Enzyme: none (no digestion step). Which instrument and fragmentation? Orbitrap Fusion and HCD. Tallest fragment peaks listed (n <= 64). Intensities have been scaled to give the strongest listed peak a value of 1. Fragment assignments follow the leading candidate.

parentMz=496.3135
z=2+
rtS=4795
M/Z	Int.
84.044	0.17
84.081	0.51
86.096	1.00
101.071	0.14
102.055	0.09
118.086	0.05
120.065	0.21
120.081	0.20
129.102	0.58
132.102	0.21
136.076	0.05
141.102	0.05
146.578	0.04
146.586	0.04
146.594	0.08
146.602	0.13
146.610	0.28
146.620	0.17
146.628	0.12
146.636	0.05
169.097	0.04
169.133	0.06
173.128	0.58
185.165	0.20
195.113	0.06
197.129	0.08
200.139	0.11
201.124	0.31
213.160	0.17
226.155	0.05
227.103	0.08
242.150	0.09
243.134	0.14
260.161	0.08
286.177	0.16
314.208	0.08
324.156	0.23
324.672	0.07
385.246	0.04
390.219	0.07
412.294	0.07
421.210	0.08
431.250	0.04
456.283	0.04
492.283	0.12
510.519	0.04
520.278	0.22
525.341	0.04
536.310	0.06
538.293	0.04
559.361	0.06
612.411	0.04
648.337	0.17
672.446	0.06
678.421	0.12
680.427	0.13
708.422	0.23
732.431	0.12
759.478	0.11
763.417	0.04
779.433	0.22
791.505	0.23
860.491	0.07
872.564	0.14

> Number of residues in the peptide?
9 residues in total.

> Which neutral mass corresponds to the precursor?
The neutral mass is 990.612 Da, from (m/z − 1.00728) × 2.

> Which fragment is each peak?
84.081 imm(K-NH3); 86.096 imm(L/I); 102.055 y1-H2O; 120.065 y1; 120.081 imm(F); 173.128 a2; 201.124 b2; 314.208 b3; 385.246 b4; 412.294 LAKV internal; 612.411 b6; 678.421 y6; 759.478 b7; 791.505 y7; 872.564 b8

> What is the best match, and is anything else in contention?
SLLAKVFIT (prob. 99%)
Further peaks fit a co-eluting peptide: VLPPEPVQL (2+), giving 132.102 y1; 213.160 b2; 260.161 y2; 456.283 y4; 536.310 b5; 732.431 b7; 779.433 y7; 860.491 b8